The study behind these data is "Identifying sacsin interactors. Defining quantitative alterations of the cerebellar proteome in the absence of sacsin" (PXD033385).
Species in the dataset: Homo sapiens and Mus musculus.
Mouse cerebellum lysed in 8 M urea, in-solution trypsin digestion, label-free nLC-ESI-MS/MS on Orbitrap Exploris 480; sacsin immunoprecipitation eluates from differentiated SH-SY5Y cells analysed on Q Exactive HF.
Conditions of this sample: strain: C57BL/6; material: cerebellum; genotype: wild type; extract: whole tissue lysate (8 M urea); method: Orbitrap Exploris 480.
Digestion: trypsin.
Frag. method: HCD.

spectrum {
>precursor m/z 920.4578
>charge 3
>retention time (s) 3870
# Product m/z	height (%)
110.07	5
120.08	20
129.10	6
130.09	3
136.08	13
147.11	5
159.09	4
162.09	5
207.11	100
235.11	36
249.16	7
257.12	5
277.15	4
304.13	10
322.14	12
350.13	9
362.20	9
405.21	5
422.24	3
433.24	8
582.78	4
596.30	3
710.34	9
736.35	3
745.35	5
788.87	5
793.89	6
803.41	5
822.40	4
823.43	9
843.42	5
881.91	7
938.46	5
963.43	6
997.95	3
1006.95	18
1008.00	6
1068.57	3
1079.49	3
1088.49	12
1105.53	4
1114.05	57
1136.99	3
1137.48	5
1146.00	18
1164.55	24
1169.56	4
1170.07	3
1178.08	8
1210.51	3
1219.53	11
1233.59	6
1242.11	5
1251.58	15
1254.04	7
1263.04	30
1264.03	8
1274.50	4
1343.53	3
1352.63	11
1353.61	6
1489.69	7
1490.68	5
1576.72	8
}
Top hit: YLQQPDCLLVGTNMDNRLPLENGR [strong]
Bond coverage: 8 of 23 | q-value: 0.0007 | Source protein: Glycerol-3-phosphate phosphatase (Pgp, Q8CHP8) | Observed mass: 2758.352 Da
Ions assigned: 1068.57 y9, 793.89 y14(2+), 843.42 y15(2+), 1008.00 y18(2+), 1114.05 y20(2+), 1178.08 y21(2+), 1242.11 y22(2+), 277.15 b2, 405.21 b3, 745.35 b6, 1576.72 b14, 1105.53 y20-NH3(2+), 1169.56 y21-NH3(2+), 1233.59 y22-NH3(2+), 249.16 a2, 136.08 imm Y